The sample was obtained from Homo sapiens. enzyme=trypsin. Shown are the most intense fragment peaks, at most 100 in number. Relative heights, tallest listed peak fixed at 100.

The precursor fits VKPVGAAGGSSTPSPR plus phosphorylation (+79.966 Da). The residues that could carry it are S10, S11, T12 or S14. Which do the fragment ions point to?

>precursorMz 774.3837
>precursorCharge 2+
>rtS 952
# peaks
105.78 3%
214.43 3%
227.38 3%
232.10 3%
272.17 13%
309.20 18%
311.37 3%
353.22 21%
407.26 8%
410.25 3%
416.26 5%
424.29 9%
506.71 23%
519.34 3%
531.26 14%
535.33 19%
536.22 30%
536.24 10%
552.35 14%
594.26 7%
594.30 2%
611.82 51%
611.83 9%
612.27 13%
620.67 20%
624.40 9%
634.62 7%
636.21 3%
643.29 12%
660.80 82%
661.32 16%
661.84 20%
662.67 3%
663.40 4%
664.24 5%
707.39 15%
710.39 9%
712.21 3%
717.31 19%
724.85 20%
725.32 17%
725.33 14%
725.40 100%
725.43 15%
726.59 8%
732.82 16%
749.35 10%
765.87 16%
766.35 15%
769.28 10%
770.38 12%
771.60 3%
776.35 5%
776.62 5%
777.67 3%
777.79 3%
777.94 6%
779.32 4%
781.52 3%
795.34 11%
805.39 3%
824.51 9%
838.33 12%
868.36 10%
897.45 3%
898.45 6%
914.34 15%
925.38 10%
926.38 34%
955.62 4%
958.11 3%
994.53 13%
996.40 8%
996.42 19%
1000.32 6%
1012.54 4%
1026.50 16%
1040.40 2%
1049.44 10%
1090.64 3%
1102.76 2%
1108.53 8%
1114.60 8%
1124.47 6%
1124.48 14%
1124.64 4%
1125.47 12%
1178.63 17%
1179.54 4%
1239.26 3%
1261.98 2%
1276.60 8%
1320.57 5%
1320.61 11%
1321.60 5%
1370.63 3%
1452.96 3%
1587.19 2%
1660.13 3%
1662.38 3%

Position of the modification: S14. Written out: VKPVGAAGGSSTPS(+79.97)PR. A modification at S14 accounts for y4 at 536.22 and b12 at 1012.54, whereas one at T12 does not. Supporting ion data: y4 at 536.22 and b12 at 1012.54. Fit: S14, not S11. Agreement with y4 at 536.22 and b12 at 1012.54 is found for S14 but not for S10.

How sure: secure, 98%
Marked peaks: precursor-H3PO4^2+ 725.40 | y14^2+ 660.80 | y14-H3PO4^2+ 611.82 | y4 536.22 | y15^2+ 724.85 | y10 996.42 | b6-NH3 535.33 | b14-H3PO4 1178.63 | y12-H3PO4 1026.50 | precursor-NH3^2+ 765.87 | b6 552.35 | y2 272.17 | y13^2+ 612.27 | b12-H2O 994.53 | y8-H3PO4 770.38 | y14 1320.61 | y11-H2O 1049.44 | y8 868.36 | y9 925.38 | b4 424.29 | b4-NH3 407.26 | b14 1276.60 | y10-H3PO4 898.45 | y12 1124.47 | b12 1012.54